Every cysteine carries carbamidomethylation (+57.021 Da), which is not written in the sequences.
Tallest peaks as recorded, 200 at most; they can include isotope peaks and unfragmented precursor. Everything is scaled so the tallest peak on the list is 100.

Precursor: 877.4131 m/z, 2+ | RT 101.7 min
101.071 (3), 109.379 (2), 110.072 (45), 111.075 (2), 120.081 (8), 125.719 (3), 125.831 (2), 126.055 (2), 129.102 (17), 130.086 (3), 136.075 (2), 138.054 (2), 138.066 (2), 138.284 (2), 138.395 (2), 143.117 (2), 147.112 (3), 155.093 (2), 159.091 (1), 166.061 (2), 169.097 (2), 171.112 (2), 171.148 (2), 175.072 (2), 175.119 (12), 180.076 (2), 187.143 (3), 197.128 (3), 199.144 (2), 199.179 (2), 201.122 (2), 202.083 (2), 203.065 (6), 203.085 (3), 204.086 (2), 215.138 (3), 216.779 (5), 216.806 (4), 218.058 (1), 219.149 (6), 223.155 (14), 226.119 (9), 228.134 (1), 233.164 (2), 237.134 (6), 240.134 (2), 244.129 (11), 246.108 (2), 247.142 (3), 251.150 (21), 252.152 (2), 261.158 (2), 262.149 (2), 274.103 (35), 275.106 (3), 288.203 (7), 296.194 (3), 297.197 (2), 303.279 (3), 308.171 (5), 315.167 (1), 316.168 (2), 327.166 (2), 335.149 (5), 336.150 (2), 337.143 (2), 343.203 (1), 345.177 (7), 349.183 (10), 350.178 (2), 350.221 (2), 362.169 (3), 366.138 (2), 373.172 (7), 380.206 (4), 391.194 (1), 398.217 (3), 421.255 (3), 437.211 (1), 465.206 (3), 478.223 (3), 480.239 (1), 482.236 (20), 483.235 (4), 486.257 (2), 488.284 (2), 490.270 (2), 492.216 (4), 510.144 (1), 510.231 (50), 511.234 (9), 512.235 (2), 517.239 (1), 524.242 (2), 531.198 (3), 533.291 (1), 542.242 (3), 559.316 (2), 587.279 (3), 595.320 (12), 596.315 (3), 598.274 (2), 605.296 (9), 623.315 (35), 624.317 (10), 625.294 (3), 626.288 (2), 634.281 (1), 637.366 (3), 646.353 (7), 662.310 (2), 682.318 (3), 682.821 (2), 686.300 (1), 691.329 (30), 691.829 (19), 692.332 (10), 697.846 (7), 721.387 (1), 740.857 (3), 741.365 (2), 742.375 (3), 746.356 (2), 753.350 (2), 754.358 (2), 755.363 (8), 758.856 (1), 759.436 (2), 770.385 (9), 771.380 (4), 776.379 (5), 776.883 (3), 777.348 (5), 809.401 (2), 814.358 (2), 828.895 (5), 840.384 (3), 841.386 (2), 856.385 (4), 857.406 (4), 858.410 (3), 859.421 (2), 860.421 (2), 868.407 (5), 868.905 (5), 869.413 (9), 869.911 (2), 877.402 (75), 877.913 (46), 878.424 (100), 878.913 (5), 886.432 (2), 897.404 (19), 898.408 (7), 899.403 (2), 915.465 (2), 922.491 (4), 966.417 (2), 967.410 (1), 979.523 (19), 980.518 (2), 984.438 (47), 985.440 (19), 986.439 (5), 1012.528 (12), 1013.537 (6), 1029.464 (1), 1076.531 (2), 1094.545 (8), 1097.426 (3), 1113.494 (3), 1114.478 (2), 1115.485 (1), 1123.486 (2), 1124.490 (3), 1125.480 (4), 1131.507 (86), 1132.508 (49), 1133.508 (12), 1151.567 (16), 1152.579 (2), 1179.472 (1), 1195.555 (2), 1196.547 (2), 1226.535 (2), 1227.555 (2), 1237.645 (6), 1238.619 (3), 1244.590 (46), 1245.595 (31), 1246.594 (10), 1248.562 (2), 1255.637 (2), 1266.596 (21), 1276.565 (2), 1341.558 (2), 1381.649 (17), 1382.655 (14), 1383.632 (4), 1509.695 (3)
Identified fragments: 1131.507 y10, 510.231 b5, 1132.508 y10 iso1, 984.438 y9, 1244.590 y11, 110.072 immonium H, 274.103 b3, 623.315 b6, 1245.595 y11 iso1, 691.329 y12^2+, 251.150 int. HL, 482.236 a5, 897.404 y8, 691.829 y12^2+ iso1, 985.440 y9 iso1, 1381.649 y12, 1382.655 y12 iso1, 223.155 int. HL-CO, 175.119 y1, 1133.508 y10 iso2, 595.320 a6, 624.317 b6 iso1, 349.183 y3, 692.332 y12^2+ iso2, 1246.594 y11 iso2, 770.385 b7, 869.413 precursor-H2O^2+ iso2, 511.234 b5 iso1, 120.081 immonium F, 898.408 y8 iso1, 373.172 b4, 345.177 a4, 237.134 int. VH, 203.065 b2, 776.379 y14^2+, 868.905 precursor-H2O^2+ iso1, 868.407 precursor-H2O^2+, 308.171 int. AVH, 986.439 y9 iso2, 483.235 a5 iso1, 492.216 b5-H2O, 840.384 y7, 478.223 y4, 682.318 y12-H2O^2+, 625.294 y5, 398.217 int. HLF, 1113.494 y10-H2O, 776.883 y14^2+ iso1, 275.106 b3 iso1, 740.857 y13^2+, 421.255 int. AVHL, 101.071 immonium Q, 1114.478 y10-NH3, 350.221 int. VHL, 111.075 immonium H iso1, 143.117 int. AV-CO, 262.149 y2, 246.108 a3, 252.152 int. HL iso1, 741.365 y13^2+ iso1, 841.386 y7 iso1, 753.350 y6, 512.235 b5 iso2, 1227.555 y11-NH3, 682.821 y12-H2O^2+ iso1, 171.112 int. AV, 869.911 precursor-H2O^2+ iso3, 233.164 int. LF-CO, 175.072 a2, 754.358 y6 iso1, 261.158 int. LF, 1115.485 y10-NH3 iso1
Peptide call: SDAVHLFSGSQFESSR (near certain, 99%)
Modified residues: none; Matched intensity: 56%; Bonds covered: 14 of 15; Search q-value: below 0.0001; Organism: Homo sapiens; Residues the ladder does not order: S1-D2

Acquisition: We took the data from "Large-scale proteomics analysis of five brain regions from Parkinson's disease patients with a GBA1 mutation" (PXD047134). The material is from Homo sapiens. The sample: material: brain tissue; clinical group: idiopathic Parkinson's disease. The protease used was trypsin. Peptides were fragmented with HCD and the spectra were recorded on Q Exactive HF.